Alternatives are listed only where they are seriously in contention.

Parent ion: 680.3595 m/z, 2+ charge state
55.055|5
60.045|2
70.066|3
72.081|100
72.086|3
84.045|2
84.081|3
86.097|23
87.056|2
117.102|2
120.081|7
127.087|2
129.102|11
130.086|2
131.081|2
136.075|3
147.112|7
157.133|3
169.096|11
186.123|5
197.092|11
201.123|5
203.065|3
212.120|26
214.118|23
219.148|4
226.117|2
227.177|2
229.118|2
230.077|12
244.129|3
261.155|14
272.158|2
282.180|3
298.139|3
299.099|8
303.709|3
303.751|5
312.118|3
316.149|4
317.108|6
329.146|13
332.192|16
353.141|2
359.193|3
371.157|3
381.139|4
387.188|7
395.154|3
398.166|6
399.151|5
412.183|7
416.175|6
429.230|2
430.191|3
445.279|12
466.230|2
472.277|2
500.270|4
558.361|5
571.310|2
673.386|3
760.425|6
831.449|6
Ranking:
1) VNDSLASDLLANK - very strong, 99%
Theoretical neutral mass: 1358.7042 Da
Error: +0.2 ppm
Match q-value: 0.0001
Protein match: Arabinogalactan endo-beta-1,4-galactanase (R53137_KAKDMLNK_00482, A0ABN9YN89)
Protein positions: 458-470
Stretches of unproven order: V1-N2
Annotation: 147.112 y1+, 261.155 y2+, 332.192 y3+, 445.279 y4+, 558.361 y5+, 673.386 y6+, 760.425 y7+, 831.449 y8+, 214.118 b2+, 329.146 b3+, 416.175 b4+, 129.102 y1-H2O+, 130.086 y1-NH3+, 244.129 y2-NH3+, 197.092 b2-NH3+, 312.118 b3-NH3+, 398.166 b4-H2O+, 399.151 b4-NH3+, 186.123 a2+, 201.123 internal-SL, 203.065 internal-DS, 227.177 internal-LL, 229.118 internal-DL, 230.077 internal-ND, 272.158 internal-SLA, 298.139 internal-DSL-H2O, 299.099 internal-NDS-H2O, 316.149 internal-DSL, 317.108 internal-NDS, 359.193 internal-SLAS, 387.188 internal-DSLA, 430.191 internal-NDSL, 60.045 imm. S, 72.081 imm. V, 84.081 imm. K-NH3, 86.097 imm. L/I, 87.056 imm. N

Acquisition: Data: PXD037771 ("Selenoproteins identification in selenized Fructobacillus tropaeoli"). Sample organism: Fructobacillus tropaeoli. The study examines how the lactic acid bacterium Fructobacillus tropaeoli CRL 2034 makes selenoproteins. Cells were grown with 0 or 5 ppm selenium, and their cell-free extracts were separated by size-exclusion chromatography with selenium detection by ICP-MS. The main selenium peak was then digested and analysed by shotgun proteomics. Cell-free extract separated by SEC (Superdex 200) with ICP-MS detection of Se; main peak collected, reduced (DTT), alkylated (iodoacetamide), trypsin digested on filter; nanoLC C18 90 min gradient, Q Exactive HF MS/MS. Sample details: strain: CRL 2034; material: cell-free extract; medium: MRSf; time: 24 h growth; extract: size-exclusion chromatography selenium peak fraction, trypsin digest. The sample was digested using trypsin. Setup: Q Exactive HF, HCD.